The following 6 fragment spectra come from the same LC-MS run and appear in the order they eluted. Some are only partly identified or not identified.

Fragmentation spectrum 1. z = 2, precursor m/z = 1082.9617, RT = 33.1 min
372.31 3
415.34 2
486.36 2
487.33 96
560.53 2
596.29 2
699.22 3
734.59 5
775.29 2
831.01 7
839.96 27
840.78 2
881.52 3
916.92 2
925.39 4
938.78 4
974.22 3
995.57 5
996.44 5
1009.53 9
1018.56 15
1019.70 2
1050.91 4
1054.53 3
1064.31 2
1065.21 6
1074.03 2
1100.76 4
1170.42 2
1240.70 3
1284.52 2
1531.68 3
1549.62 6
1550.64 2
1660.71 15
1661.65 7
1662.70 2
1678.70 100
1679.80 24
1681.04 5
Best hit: (tmt)-AADPPAENSSAPEAEQGGAE plus a calcium ion in place of two protons (+37.947 Da), site not determined
Assignment confidence: tentative
Peak identities:
372.31 3 b2
415.34 2 ?
486.36 2 ?
487.33 96 b3
560.53 2 ?
596.29 2 ?
699.22 3 y7
734.59 5 b6-H2O
775.29 2 ?
831.01 7 ?
839.96 27 ?
840.78 2 ?
881.52 3 b7
916.92 2 ?
925.39 4 y9
938.78 4 ?
974.22 3 ?
995.57 5 b8
996.44 5 ?
1009.53 9 ?
1018.56 15 ?
1019.70 2 ?
1050.91 4 ?
1054.53 3 a9
1064.31 2 ?
1065.21 6 ?
1074.03 2 p-H2O 2+
1100.76 4 ?
1170.42 2 y12
1240.70 3 b11
1284.52 2 y13
1531.68 3 ?
1549.62 6 ?
1550.64 2 ?
1660.71 15 y17-H2O
1661.65 7 ?
1662.70 2 ?
1678.70 100 y17
1679.80 24 y17 isotope
1681.04 5 ?

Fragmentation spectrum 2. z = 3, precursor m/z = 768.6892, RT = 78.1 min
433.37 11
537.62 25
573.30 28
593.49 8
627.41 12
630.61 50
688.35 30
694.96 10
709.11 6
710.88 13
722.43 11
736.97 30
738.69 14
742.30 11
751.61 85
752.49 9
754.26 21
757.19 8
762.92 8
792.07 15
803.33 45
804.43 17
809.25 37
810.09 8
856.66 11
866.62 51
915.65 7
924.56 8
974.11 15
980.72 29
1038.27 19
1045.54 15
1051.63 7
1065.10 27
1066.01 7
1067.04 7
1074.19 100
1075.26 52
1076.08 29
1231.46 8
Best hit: no confident match

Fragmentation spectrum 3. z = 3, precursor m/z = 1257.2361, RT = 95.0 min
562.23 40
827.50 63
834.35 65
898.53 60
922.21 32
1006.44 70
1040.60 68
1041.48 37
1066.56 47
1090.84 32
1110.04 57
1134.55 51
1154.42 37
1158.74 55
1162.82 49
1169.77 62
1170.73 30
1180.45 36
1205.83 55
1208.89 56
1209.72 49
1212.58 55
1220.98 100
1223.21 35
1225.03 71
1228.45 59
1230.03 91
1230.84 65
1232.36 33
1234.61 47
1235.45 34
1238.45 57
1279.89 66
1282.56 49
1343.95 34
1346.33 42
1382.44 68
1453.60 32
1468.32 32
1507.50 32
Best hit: (tmt)-DGSTEDTASSLC(cam)GEEDTEDEELEAAASHLNK(tmt) as its M+1 isotope
Assignment confidence: fairly confident
Modified residues: a TMT 6/10/11-plex tag on the N-terminus, carbamidomethylation on C12 and a TMT 6/10/11-plex tag on K31
Monoisotopic mass: 3767.6845 Da
Peak identities:
562.23 40 ?
827.50 63 y5
834.35 65 b6
898.53 60 y6
922.21 32 ?
1006.44 70 b8
1040.60 68 y8
1041.48 37 y8 isotope
1066.56 47 ?
1090.84 32 ?
1110.04 57 ?
1134.55 51 ?
1154.42 37 ?
1158.74 55 y19 2+
1162.82 49 ?
1169.77 62 y9
1170.73 30 y9 isotope
1180.45 36 b10
1205.83 55 ?
1208.89 56 ?
1209.72 49 ?
1212.58 55 ?
1220.98 100 ?
1223.21 35 ?
1225.03 71 ?
1228.45 59 ?
1230.03 91 ?
1230.84 65 ?
1232.36 33 ?
1234.61 47 ?
1235.45 34 ?
1238.45 57 y20 2+
1279.89 66 ?
1282.56 49 ?
1343.95 34 ?
1346.33 42 ?
1382.44 68 y23 2+
1453.60 32 b12
1468.32 32 y25 2+
1507.50 32 ?

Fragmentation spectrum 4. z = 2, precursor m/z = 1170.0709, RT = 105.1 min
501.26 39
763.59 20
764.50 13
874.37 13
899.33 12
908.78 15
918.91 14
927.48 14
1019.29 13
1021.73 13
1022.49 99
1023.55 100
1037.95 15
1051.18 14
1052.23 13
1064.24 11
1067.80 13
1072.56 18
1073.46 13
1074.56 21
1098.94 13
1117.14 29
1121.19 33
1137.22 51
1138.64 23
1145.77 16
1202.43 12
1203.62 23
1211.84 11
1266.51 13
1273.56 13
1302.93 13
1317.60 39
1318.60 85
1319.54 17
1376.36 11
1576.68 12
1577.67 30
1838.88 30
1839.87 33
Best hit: (tmt)-VGDYVYFEN(deam)SSSNPYLVR
Assignment confidence: fairly confident
Modified residues: a TMT 6/10/11-plex tag on the N-terminus and deamidation on N9
Monoisotopic mass: 2338.1320 Da
Peak identities:
501.26 39 b3
763.59 20 b5
764.50 13 b5 isotope
874.37 13 ?
899.33 12 ?
908.78 15 ?
918.91 14 ?
927.48 14 ?
1019.29 13 ?
1021.73 13 ?
1022.49 99 y9
1023.55 100 ?
1037.95 15 ?
1051.18 14 ?
1052.23 13 ?
1064.24 11 ?
1067.80 13 ?
1072.56 18 ?
1073.46 13 ?
1074.56 21 ?
1098.94 13 ?
1117.14 29 ?
1121.19 33 ?
1137.22 51 ?
1138.64 23 ?
1145.77 16 ?
1202.43 12 b8
1203.62 23 ?
1211.84 11 ?
1266.51 13 y11
1273.56 13 ?
1302.93 13 ?
1317.60 39 b9
1318.60 85 ?
1319.54 17 ?
1376.36 11 ?
1576.68 12 y13
1577.67 30 ?
1838.88 30 y15
1839.87 33 y15 isotope

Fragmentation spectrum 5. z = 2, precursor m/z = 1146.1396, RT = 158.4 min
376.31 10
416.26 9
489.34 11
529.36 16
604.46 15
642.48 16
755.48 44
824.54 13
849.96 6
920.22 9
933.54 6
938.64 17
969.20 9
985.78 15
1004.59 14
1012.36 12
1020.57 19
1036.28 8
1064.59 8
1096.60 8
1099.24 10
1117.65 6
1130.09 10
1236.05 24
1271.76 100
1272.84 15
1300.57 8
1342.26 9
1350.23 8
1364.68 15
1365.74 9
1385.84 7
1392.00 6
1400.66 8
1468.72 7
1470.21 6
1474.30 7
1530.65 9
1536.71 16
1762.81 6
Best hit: (tmt)-WLLLC(triox)NPGLADTIVEK(tmt)
Assignment confidence: fairly confident
Modified residues: a TMT 6/10/11-plex tag on the N-terminus, trioxidation on C5 and a TMT 6/10/11-plex tag on K16
Monoisotopic mass: 2290.2649 Da
Peak identities:
376.31 10 y1
416.26 9 b1
489.34 11 ?
529.36 16 b2
604.46 15 y3
642.48 16 b3
755.48 44 b4
824.54 13 ?
849.96 6 ?
920.22 9 ?
933.54 6 y6
938.64 17 y15 2+
969.20 9 ?
985.78 15 ?
1004.59 14 y7
1012.36 12 ?
1020.57 19 b6
1036.28 8 ?
1064.59 8 ?
1096.60 8 ?
1099.24 10 ?
1117.65 6 ?
1130.09 10 ?
1236.05 24 ?
1271.76 100 y10
1272.84 15 y10 isotope
1300.57 8 ?
1342.26 9 ?
1350.23 8 ?
1364.68 15 ?
1365.74 9 ?
1385.84 7 y11
1392.00 6 ?
1400.66 8 ?
1468.72 7 ?
1470.21 6 ?
1474.30 7 ?
1530.65 9 ?
1536.71 16 y12
1762.81 6 ?

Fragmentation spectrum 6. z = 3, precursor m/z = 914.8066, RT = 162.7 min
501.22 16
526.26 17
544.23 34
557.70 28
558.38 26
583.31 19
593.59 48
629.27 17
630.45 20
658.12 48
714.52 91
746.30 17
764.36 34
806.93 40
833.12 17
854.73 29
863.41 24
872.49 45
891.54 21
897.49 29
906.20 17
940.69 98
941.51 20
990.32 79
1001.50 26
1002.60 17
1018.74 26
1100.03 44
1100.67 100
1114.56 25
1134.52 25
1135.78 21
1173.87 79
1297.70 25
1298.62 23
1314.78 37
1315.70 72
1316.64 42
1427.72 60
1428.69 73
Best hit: (tmt)-EALAQC(cam)VLAEIPQQVVGYFNTY
Assignment confidence: fairly confident
Modified residues: a TMT 6/10/11-plex tag on the N-terminus and carbamidomethylation on C6
Monoisotopic mass: 2741.3937 Da
Peak identities:
501.22 16 b7 2+
526.26 17 y4-H2O
544.23 34 y4
557.70 28 ?
558.38 26 ?
583.31 19 ?
593.59 48 ?
629.27 17 ?
630.45 20 ?
658.12 48 ?
714.52 91 b11 2+
746.30 17 y6-H2O
764.36 34 y6
806.93 40 ?
833.12 17 ?
854.73 29 ?
863.41 24 y7
872.49 45 ?
891.54 21 ?
897.49 29 ?
906.20 17 ?
940.69 98 b15 2+
941.51 20 ?
990.32 79 b16 2+
1001.50 26 b7
1002.60 17 b7 isotope
1018.74 26 b17 2+
1100.03 44 b18 2+
1100.67 100 ?
1114.56 25 b8
1134.52 25 ?
1135.78 21 ?
1173.87 79 b19 2+
1297.70 25 b10-NH3
1298.62 23 b10-NH3 isotope
1314.78 37 b10
1315.70 72 y11
1316.64 42 y11 isotope
1427.72 60 b11
1428.69 73 y12

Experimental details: The origin of the sample is Homo sapiens. Experimental condition: fraction: 2. Cleavage enzyme: trypsin. Instrument: Orbitrap Fusion Lumos (fragmentation by CID). Fragments were measured at unit resolution, so match them within 0.5 m/z.